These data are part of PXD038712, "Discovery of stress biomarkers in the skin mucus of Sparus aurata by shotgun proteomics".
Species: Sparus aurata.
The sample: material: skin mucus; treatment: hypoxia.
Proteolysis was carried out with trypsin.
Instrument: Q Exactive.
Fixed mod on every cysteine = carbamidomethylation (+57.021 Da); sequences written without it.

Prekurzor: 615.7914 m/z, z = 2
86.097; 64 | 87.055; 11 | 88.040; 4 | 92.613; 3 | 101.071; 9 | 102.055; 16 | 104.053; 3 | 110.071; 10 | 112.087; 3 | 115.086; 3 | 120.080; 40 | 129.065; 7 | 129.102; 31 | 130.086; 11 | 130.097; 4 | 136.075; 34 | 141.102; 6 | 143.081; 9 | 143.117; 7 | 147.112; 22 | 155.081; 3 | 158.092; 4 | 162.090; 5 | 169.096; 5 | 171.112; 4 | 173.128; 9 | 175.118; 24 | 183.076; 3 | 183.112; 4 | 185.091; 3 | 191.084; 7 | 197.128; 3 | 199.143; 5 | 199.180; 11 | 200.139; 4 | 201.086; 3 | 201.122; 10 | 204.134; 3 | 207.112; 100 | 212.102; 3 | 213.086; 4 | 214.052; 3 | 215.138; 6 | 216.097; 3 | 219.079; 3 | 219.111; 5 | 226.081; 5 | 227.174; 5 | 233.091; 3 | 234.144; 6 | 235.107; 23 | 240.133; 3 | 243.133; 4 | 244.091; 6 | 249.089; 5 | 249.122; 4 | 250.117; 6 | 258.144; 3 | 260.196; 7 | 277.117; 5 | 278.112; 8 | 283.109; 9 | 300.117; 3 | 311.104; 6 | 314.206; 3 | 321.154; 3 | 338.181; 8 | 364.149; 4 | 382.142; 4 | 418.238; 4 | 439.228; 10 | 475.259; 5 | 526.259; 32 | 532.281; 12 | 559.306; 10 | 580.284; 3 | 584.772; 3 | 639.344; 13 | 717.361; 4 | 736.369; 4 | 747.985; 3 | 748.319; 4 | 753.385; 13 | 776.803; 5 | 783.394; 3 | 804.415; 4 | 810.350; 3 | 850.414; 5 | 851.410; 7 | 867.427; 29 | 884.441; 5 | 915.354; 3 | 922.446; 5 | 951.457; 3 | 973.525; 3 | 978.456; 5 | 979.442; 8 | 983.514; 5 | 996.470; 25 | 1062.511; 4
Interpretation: SFENNLSTYR - near certain
Modifications: none
Elemental formula: C53H79N15O19
Precursor error: +0.5 ppm
Explained intensity: 57%
Cleavages seen: 8 of 9
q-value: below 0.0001
Protein match: ATP-dependent 6-phosphofructokinase (PFKP, A0A671Z1C6)
Protein positions: 385-394
Observed mass: 1229.568 Da
Order not shown by the fragments: S1-F2
Annotated peaks: 207.11 a2, 86.10 L/I immonium, 120.08 F immonium, 136.08 Y immonium, 526.26 y4, 867.43 y7, 996.47 y8, 175.12 y1, 235.11 b2, 102.06 E immonium, 753.39 y6, 639.34 y5, 87.06 N immonium, 201.12 LS internal, 439.23 y3, 173.13 LS-28 internal, 338.18 y2, 979.44 y8-17, 244.09 EN internal, 226.08 EN-18 internal, 277.12 FE internal, 978.46 y8-18, 364.15 b3, 158.09 y1-17, 249.12 FE-28 internal, 183.11 LS-18 internal, 321.15 y2-17, 112.09 R-17 immonium, 216.10 EN-28 internal